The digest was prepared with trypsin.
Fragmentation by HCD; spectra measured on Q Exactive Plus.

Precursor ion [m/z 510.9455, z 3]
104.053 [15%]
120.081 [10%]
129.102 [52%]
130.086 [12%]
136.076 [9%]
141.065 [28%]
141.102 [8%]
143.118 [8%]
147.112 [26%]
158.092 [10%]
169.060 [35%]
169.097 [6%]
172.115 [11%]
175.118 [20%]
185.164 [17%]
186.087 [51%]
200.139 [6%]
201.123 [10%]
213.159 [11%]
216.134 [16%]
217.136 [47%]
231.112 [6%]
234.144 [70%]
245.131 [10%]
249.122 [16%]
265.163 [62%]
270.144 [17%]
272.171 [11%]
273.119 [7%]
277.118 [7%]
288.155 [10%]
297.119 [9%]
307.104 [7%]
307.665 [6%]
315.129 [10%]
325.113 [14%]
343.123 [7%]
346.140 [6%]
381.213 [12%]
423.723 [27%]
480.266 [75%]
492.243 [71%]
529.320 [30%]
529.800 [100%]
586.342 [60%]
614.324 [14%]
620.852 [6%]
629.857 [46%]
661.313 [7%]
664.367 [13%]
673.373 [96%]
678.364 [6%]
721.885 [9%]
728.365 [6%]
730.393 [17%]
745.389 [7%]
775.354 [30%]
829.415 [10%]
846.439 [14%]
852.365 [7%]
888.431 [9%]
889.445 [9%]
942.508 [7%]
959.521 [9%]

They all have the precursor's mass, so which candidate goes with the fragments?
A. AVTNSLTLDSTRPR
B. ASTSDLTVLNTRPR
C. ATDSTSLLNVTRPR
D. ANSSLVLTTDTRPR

Answer: D

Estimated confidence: 0.99
Peaks accounted for: 158.092 -> a(2) | 169.060 -> b(2)-NH3 | 175.118 -> y(1) | 185.164 -> LV-CO internal | 186.087 -> b(2) | 201.123 -> SL internal | 213.159 -> LV internal | 265.163 -> y(4)²⁺ | 270.144 -> SSL-H2O internal | 272.171 -> y(2) | 273.119 -> b(3) | 288.155 -> SSL internal | 343.123 -> b(4)-NH3 | 423.723 -> y(7)²⁺ | 480.266 -> y(8)²⁺ | 529.320 -> y(4) | 529.800 -> y(9)²⁺ | 586.342 -> y(10)²⁺ | 620.852 -> y(11)-H2O²⁺ | 629.857 -> y(11)²⁺ | 664.367 -> y(12)-H2O²⁺ | 673.373 -> y(12)²⁺ | 721.885 -> y(13)-NH3²⁺ | 728.365 -> y(6)-NH3 | 730.393 -> y(13)²⁺ | 745.389 -> y(6) | 829.415 -> y(7)-NH3 | 846.439 -> y(7) | 959.521 -> y(8)